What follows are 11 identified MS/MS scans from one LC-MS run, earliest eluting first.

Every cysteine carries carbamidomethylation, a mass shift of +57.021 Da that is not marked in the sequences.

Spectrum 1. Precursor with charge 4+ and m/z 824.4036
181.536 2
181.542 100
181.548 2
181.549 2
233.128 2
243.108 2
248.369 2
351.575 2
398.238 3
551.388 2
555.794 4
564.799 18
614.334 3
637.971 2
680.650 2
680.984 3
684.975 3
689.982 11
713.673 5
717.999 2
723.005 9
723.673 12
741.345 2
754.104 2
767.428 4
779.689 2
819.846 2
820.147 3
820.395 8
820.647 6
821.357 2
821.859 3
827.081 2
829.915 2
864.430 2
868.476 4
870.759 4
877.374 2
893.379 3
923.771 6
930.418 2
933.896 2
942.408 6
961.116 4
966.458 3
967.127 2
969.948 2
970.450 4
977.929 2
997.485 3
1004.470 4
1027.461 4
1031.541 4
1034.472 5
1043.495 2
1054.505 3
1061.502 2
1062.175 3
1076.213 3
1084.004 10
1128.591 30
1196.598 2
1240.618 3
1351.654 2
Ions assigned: 767.428 (y7) | 868.476 (y8 +T) | 1031.541 (y9 +Y) | 1128.591 (y10 +P) | 564.799 (y10++) | 614.334 (y11++ +V) | 864.430 (y15++) | 997.485 (y17++ +HE) | 1054.505 (y18++ +N) | 923.771 (y24+++) | 966.458 (y25+++ +Q) | 1004.470 (y26+++ +N) | 398.238 (b4) | 969.948 (b17++) | 1034.472 (b18++ +E) | 689.982 (b18+++) | 1084.004 (b19++ +V) | 723.005 (b19+++) | 555.794 (y10-H2O++) | 820.395 (y14-NH3++) | 820.147 (parent-NH3++++) | 970.450 (b17++ M+1)
Possible identities:
1. LGLNQCMSGIINHEAYHEVPYTTSFTLAK (confidence 90%)
Mass error: +0.1 ppm
Protein match: Serine/threonine-protein kinase Nek9 (NEK9, Q8TD19)
Residues whose order the peaks leave open: L1-L3, C6-I11, H13-E14, A15-H17, T23-K29

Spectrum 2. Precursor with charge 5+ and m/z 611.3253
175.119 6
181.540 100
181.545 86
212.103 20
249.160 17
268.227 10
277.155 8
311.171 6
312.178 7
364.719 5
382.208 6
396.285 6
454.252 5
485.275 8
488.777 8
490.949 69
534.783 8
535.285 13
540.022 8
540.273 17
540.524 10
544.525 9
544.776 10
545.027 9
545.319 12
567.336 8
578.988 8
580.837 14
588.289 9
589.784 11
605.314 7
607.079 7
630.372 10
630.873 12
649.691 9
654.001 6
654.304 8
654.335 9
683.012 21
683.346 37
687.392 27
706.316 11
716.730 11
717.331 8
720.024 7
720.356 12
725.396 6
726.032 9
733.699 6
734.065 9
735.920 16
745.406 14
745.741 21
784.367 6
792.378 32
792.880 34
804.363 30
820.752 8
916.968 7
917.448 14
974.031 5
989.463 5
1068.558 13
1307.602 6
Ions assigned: 175.119 (y1 +R) | 454.252 (y4 +HAA) | 567.336 (y5 +I) | 1068.558 (y10) | 534.783 (y10++) | 974.031 (y18++) | 649.691 (y18+++) | 745.406 (y21+++ +SSL) | 706.316 (b8) | 745.741 (y21+++ M+1)
Possible identities:
1. TGGAFSNALSSLNVLRPGEIPDAAFIHAAR (confidence 90%)
Mass error: +0.4 ppm
Protein match: PAX3- and PAX7-binding protein 1 (PAXBP1, Q9Y5B6)
Residues whose order the peaks leave open: T1-A8, S10-L12, N13-I20, P21-F25, H27-A29

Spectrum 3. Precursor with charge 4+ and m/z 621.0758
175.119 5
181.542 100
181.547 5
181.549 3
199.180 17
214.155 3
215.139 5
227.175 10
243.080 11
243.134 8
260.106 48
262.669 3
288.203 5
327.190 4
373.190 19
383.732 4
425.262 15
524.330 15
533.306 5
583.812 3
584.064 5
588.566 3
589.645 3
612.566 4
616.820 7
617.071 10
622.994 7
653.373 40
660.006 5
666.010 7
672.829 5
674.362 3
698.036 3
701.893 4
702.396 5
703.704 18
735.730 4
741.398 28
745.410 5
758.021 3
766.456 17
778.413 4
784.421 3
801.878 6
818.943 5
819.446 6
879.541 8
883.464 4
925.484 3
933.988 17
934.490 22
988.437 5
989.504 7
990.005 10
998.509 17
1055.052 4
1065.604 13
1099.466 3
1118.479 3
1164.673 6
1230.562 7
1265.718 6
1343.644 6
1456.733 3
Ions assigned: 175.119 (y1 +R) | 288.203 (y2 +L) | 425.262 (y3 +H) | 524.330 (y4 +V) | 262.669 (y4++) | 653.373 (y5 +E) | 327.190 (y5++) | 766.456 (y6 +I) | 383.732 (y6++) | 879.541 (y7 +L) | 1065.604 (y9 +GE) | 533.306 (y9++) | 1164.673 (y10 +V) | 1265.718 (y11 +T) | 701.893 (y12++ +H) | 745.410 (y13++ +S) | 818.943 (y14++ +F) | 883.464 (y15++ +E) | 933.988 (y16++ +T) | 622.994 (y16+++) | 998.509 (y17++ +E) | 666.010 (y17+++) | 1055.052 (y18++ +L) | 703.704 (y18+++) | 741.398 (y19+++ +L) | 260.106 (b2 +MQ) | 373.190 (b3 +L) | 801.878 (b14++) | 925.484 (y16-NH3++) | 989.504 (y17-H2O++) | 990.005 (y17-NH3++) | 243.080 (b2-NH3) | 616.820 (parent-NH3++++) | 199.180 (int. LL-CO) | 215.139 (int. LE-CO) | 227.175 (int. LL) | 243.134 (int. LE) | 617.071 (parent-NH3++++ M+1) | 702.396 (y12++ M+1) | 819.446 (y14++ M+1) | 934.490 (y16++ M+1)
Possible identities:
1. MQLLETEFSHTVGELIEVHLR (confidence 99%)
Mass error: +0.3 ppm
Protein match: Mitotic spindle assembly checkpoint protein MAD1 (MAD1L1, Q9Y6D9)
Residues whose order the peaks leave open: M1-Q2, G13-E14

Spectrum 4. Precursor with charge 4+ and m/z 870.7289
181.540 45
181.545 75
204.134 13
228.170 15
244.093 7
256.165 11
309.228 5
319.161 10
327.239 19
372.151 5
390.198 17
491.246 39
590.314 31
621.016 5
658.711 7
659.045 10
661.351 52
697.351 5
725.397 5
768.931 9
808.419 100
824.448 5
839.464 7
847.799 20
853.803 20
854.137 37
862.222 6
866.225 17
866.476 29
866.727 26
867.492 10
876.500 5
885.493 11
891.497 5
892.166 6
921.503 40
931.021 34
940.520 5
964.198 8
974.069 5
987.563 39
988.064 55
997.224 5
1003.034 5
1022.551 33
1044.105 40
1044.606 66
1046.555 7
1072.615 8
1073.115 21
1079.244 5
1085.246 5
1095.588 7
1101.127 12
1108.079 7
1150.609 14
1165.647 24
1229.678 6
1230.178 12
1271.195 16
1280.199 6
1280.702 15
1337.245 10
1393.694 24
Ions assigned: 204.134 (y2 +GK) | 319.161 (y3 +D) | 390.198 (y4 +A) | 491.246 (y5 +T) | 590.314 (y6 +V) | 661.351 (y7 +A) | 808.419 (y8 +F) | 921.503 (y9 +L) | 1022.551 (y10 +T) | 1150.609 (y11 +Q) | 1393.694 (y14 +GGE) | 697.351 (y14++) | 228.170 (b2 +VK) | 327.239 (b3 +V) | 1095.588 (b10) | 768.931 (b14++) | 931.021 (b17++ +PVQ) | 621.016 (b17+++) | 987.563 (b18++ +L) | 658.711 (b18+++) | 1044.105 (b19++ +I) | 1072.615 (b20++ +G) | 1101.127 (b21++ +G) | 1165.647 (b22++ +E) | 1229.678 (b23++ +Q) | 1280.199 (b24++ +T) | 853.803 (b24+++) | 891.497 (b25+++ +L) | 940.520 (b26+++ +F) | 964.198 (b27+++ +A) | 997.224 (b28+++ +V) | 309.228 (b3-H2O) | 1271.195 (b24-H2O++) | 866.225 (parent-H2O++++) | 866.476 (parent-NH3++++) | 244.093 (int. GGE) | 256.165 (int. ALA) | 372.151 (int. GGEQ) | 659.045 (b18+++ M+1) | 854.137 (b24+++ M+1) | 866.727 (parent-NH3++++ M+1) | 988.064 (b18++ M+1) | 1044.606 (b19++ M+1) | 1230.178 (b23++ M+1) | 1280.702 (b24++ M+1)
Possible identities:
1. VKVPTPCEALATLRPVQLIGGEQTLFAVTADGK (confidence 99%)
Mass error: +0.2 ppm
Protein match: E3 ubiquitin-protein ligase HERC2 (HERC2, O95714)
Residues whose order the peaks leave open: V1-K2, P4-L10, A11-R14, P15-Q17, G32-K33

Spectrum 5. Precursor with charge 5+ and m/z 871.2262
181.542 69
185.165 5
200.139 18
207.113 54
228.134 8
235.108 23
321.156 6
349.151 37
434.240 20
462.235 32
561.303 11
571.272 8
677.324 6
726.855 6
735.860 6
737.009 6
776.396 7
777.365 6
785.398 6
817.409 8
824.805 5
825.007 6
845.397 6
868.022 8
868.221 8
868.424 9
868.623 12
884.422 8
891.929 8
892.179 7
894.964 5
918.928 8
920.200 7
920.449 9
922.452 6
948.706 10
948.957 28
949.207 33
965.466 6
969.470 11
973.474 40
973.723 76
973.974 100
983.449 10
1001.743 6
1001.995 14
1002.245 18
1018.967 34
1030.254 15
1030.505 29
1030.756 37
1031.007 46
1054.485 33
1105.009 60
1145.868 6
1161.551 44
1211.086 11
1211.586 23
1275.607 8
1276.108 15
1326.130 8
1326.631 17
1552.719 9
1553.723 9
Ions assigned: 571.272 (y5) | 817.409 (y7 +FV) | 1552.719 (y13) | 845.397 (y14++ +H) | 918.928 (y15++ +F) | 983.449 (y16++ +E) | 1018.967 (y17++ +A) | 1054.485 (y18++ +A) | 1105.009 (y19++ +T) | 737.009 (y19+++) | 1161.551 (y20++ +I) | 1211.086 (y21++ +V) | 1275.607 (y22++ +E) | 1326.130 (y23++ +T) | 884.422 (y23+++) | 1145.868 (y30+++) | 235.108 (b2 +SF) | 349.151 (b3 +N) | 462.235 (b4 +I) | 561.303 (b5 +V) | 207.113 (a2) | 321.156 (a3) | 434.240 (a4) | 1211.586 (y21++ M+1) | 1276.108 (y22++ M+1) | 1326.631 (y23++ M+1) | 1553.723 (y13 M+1)
Possible identities:
1. SFNIVDIKPANMEELTEVITAAEFHPHQCNVFVYSSSK (confidence 99%)
Mass error: +0.4 ppm
Protein match: Serine/threonine-protein phosphatase 2A 55 kDa regulatory subunit B delta isoform (PPP2R2D, Q66LE6)
Residues whose order the peaks leave open: S1-F2, D6-K8, P9-L15, P26-V31, F32-V33, Y34-K38

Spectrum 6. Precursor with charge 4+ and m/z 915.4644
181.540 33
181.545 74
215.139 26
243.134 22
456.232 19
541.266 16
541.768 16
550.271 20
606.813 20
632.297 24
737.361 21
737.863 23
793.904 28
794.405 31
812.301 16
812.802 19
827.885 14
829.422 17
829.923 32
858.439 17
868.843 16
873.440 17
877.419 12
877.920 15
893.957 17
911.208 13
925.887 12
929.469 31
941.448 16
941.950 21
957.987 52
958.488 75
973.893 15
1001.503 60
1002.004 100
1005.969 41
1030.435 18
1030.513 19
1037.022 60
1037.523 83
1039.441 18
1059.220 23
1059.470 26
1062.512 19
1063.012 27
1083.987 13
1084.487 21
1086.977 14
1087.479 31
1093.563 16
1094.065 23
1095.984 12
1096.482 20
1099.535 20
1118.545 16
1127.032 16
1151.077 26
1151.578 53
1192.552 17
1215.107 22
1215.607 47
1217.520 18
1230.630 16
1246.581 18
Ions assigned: 1246.581 (y9) | 858.439 (y14++) | 893.957 (y15++ +A) | 957.987 (y17++ +GA) | 1001.503 (y18++ +S) | 1037.022 (y19++ +A) | 1093.563 (y20++ +L) | 1151.077 (y21++ +D) | 1215.107 (y22++ +Q) | 632.297 (b5) | 929.469 (b8 +PTV) | 1030.513 (b9 +T) | 1230.630 (b11 +SL) | 737.361 (b13++ +QD) | 793.904 (b14++ +L) | 829.422 (b15++ +A) | 456.232 (b8-H2O++) | 1099.535 (b10-H2O) | 550.271 (b10-H2O++) | 606.813 (b11-H2O++) | 911.208 (parent-NH3++++) | 737.863 (b13++ M+1) | 794.405 (b14++ M+1) | 829.923 (b15++ M+1) | 958.488 (y17++ M+1) | 1002.004 (y18++ M+1) | 1037.523 (y19++ M+1) | 1094.065 (y20++ M+1) | 1151.578 (y21++ M+1) | 1215.607 (y22++ M+1)
Possible identities:
1. RAPCFPTVTSLQDLASGAALAATIHCYCPQLLR (confidence 90%)
Mass error: +1.8 ppm
Protein match: Calmodulin-regulated spectrin-associated protein 3 (CAMSAP3, Q9P1Y5)
Residues whose order the peaks leave open: R1-F5, P6-V8, S10-L11, G17-A18, L20-I24, H25-R33

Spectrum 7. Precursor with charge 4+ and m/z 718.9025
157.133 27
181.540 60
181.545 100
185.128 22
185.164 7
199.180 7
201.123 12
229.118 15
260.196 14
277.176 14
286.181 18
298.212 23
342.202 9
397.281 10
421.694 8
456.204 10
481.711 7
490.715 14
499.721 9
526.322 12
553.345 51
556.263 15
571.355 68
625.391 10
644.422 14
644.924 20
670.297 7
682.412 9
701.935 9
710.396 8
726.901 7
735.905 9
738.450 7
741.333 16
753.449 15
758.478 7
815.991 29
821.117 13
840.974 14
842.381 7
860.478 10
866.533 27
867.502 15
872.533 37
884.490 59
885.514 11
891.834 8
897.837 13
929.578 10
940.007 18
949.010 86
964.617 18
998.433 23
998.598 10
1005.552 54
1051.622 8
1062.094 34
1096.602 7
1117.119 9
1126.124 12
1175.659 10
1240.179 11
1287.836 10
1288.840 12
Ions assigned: 260.196 (y2 +LK) | 738.450 (y6) | 964.617 (y8 +LI) | 1287.836 (y11 +PLI) | 644.422 (y11++) | 701.935 (y12++ +D) | 758.478 (y13++ +I) | 815.991 (y14++ +D) | 872.533 (y15++ +L) | 670.297 (b6) | 741.333 (b7 +A) | 842.381 (b8 +T) | 421.694 (b8++) | 456.204 (b9-H2O++) | 998.433 (b10-H2O) | 499.721 (b10-H2O++) | 556.263 (b11-H2O++) | 644.924 (y11++ M+1) | 1288.840 (y11 M+1)
Possible identities:
1. THLCSAATSSLLDIDPLILIHLLDLK (confidence 90%)
Mass error: +1.0 ppm
Protein match: E3 ubiquitin-protein ligase TRIM37 (TRIM37, O94972)
Residues whose order the peaks leave open: T1-A6, S9-L11, P16-I18, H21-D24, L25-K26

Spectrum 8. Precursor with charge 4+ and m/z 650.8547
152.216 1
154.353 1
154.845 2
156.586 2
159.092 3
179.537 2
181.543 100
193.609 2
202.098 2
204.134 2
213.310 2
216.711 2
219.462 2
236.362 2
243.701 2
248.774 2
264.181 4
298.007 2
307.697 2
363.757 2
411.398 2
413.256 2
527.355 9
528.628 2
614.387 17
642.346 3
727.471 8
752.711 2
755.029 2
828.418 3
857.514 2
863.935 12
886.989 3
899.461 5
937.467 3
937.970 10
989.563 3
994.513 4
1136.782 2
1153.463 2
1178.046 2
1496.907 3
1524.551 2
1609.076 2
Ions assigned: 204.134 (y2 +GK) | 527.355 (y5 +PLL) | 264.181 (y5++) | 614.387 (y6 +S) | 307.697 (y6++) | 727.471 (y7 +L) | 989.563 (y9 +DF) | 886.989 (y16++) | 642.346 (b6) | 828.418 (b7 +W) | 899.461 (b8 +A) | 863.935 (b15++) | 937.467 (b16++ +F) | 857.514 (y8-NH3) | 159.092 (immonium W)
Possible identities:
1. KVEGDIWALQKDVEDFLSPLLGK (confidence 90%)
Mass error: -0.0 ppm
Protein match: Large ribosomal subunit protein mL49 (MRPL49, Q13405)
Residues whose order the peaks leave open: K1-I6, L9-E14, P19-L21, G22-K23

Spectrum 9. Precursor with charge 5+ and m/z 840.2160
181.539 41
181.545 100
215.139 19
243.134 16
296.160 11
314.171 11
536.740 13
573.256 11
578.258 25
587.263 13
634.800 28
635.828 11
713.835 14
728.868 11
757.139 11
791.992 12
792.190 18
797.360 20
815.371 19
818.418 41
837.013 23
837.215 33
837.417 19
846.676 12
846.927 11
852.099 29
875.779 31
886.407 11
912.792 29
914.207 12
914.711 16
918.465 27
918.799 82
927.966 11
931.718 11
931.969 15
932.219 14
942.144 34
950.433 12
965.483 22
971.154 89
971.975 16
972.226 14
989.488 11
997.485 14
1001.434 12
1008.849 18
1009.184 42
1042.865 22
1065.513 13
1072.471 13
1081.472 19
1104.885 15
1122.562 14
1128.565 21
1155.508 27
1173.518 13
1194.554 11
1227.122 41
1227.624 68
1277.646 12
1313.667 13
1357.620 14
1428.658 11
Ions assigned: 573.256 (y4) | 950.433 (y7 +MFV) | 1081.472 (y8 +M) | 1194.554 (y9 +I) | 1357.620 (y10 +Y) | 1428.658 (y11 +A) | 1065.513 (y18++) | 1227.122 (y21++ +PLL) | 818.418 (y21+++) | 1277.646 (y22++ +T) | 852.099 (y22+++) | 875.779 (y23+++ +A) | 918.465 (y24+++ +Q) | 942.144 (y25+++ +A) | 971.154 (y26+++ +S) | 1008.849 (y27+++ +L) | 243.134 (b2 +EL) | 314.171 (b3 +A) | 815.371 (b8) | 886.407 (b9 +A) | 1001.434 (b10 +D) | 1072.471 (b11 +A) | 1173.518 (b12 +T) | 296.160 (b3-H2O) | 797.360 (b8-H2O) | 1155.508 (b12-H2O) | 215.139 (a2) | 918.799 (y24+++ M+1) | 1009.184 (y27+++ M+1) | 1227.624 (y21++ M+1)
Possible identities:
1. ELACAGNVADATLSAQATPLLHALTAAHAYIMMFVHTCR (confidence 99%)
Mass error: +0.2 ppm
Protein match: E3 ubiquitin-protein ligase HUWE1 (HUWE1, Q7Z6Z7)
Residues whose order the peaks leave open: E1-L2, C4-V8, P19-L21, H22-H28, M33-V35, H36-R39

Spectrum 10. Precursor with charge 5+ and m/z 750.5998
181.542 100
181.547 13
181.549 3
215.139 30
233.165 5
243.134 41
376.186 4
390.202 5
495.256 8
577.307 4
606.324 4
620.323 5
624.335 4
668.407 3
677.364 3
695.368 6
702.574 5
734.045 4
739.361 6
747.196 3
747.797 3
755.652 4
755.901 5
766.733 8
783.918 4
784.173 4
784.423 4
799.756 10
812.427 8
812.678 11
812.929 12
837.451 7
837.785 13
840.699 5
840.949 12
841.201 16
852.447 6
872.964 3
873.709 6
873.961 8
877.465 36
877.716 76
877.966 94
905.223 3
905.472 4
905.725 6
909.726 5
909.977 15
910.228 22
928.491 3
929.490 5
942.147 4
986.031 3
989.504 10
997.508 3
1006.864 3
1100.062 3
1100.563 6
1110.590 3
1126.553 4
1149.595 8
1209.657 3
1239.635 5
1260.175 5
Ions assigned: 624.335 (y5) | 739.361 (y6 +D) | 852.447 (y7 +L) | 989.504 (y8 +H) | 495.256 (y8++) | 695.368 (y17+++) | 1100.062 (y18++ +D) | 1149.595 (y19++ +V) | 766.733 (y19+++) | 799.756 (y20+++ +V) | 837.451 (y21+++ +L) | 1006.864 (y26+++) | 243.134 (b2 +IE) | 390.202 (b3 +F) | 1126.553 (b10) | 1239.635 (b11 +L) | 620.323 (b11++) | 606.324 (y5-H2O) | 215.139 (a2) | 747.196 (parent-NH3^5) | 376.186 (int. FLD) | 837.785 (y21+++ M+1) | 1100.563 (y18++ M+1)
Possible identities:
1. IEFLDLSHNGLLVVDNLQHLYNLVHLDLSYNK (confidence 90%)
Mass error: +0.0 ppm
Protein match: Nischarin (NISCH, Q9Y2I1)
Residues whose order the peaks leave open: I1-E2, L4-L6, S7-G10, N16-V24, L28-K32

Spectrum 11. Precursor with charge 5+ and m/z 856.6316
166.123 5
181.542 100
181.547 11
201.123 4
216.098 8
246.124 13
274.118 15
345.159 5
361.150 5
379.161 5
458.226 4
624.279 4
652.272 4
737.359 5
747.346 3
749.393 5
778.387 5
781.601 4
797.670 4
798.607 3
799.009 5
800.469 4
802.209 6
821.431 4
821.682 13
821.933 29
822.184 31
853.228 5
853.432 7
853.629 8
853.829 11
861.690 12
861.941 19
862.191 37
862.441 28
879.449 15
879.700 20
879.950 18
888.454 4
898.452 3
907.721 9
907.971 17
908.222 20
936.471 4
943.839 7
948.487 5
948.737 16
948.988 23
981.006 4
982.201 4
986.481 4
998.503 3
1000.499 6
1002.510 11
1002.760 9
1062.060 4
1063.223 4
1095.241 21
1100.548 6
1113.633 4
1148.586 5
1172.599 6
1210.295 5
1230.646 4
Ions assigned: 778.387 (y7) | 458.226 (y8++ +H) | 986.481 (y9 +A) | 737.359 (y14++) | 943.839 (y27+++) | 1095.241 (y31+++) | 1148.586 (y32+++ +C) | 274.118 (b2 +SW) | 361.150 (b3 +S) | 652.272 (b5 +QY) | 898.452 (b24+++) | 853.432 (y16-H2O++) | 1002.510 (y19-NH3++) | 747.346 (b6-H2O) | 246.124 (a2) | 624.279 (a5) | 853.228 (parent-NH3^5) | 345.159 (int. LAC) | 379.161 (int. SQY)
Possible identities:
1. SWSQYLACPEDISGLLHSITLLAHLTSDAIAHGATTCLR (confidence 90%)
Mass error: +0.3 ppm
Protein match: Huntingtin-interacting protein 1 (HIP1, O00291)
Residues whose order the peaks leave open: S1-W2, Q4-Y5, L6-A7, P9-I12, S13-H24, T26-I30, G33-R39

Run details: The sample originates from Homo sapiens. Proteasomes in HCT116 cells with a biotin-tagged RPN11 subunit were crosslinked in situ with SDA and UV light. Crosslinked proteasomes were pulled down and analysed by crosslinking mass spectrometry to map interactions. Crosslinked peptides were enriched by size-exclusion and strong cation exchange fractionation. Experimental condition: strain: HCT116; material: cells; genotype: RPN11 biotin-TEV tagged knock-in; treatment: in situ SDA UV crosslinking. Protease: trypsin. The mass spectrometer used for acquisition was Orbitrap Eclipse.